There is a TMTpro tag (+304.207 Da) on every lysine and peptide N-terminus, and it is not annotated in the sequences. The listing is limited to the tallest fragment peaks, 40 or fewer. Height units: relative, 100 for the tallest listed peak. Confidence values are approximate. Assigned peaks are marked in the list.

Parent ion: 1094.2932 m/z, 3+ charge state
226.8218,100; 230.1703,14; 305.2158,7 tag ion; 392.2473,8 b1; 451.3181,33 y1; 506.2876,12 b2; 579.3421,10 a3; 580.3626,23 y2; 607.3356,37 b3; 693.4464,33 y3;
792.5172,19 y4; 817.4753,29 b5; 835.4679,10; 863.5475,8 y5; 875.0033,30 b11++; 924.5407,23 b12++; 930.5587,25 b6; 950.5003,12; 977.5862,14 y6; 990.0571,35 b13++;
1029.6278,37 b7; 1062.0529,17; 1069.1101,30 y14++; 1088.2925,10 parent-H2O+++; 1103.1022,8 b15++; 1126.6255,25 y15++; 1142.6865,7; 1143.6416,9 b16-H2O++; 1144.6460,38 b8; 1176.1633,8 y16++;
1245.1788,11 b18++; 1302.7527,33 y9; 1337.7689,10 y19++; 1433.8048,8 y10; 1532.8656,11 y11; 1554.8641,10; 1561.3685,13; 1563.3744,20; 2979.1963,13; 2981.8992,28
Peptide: SNTPILVDGKDVMPEVNAVLEK - 50%; alternatively SNTPIIVDGKDVMPEVNAVLEK - 50%
Neutral mass: 3279.858 Da

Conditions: The digesting enzyme was trypsin. Data acquired on Orbitrap Fusion Lumos.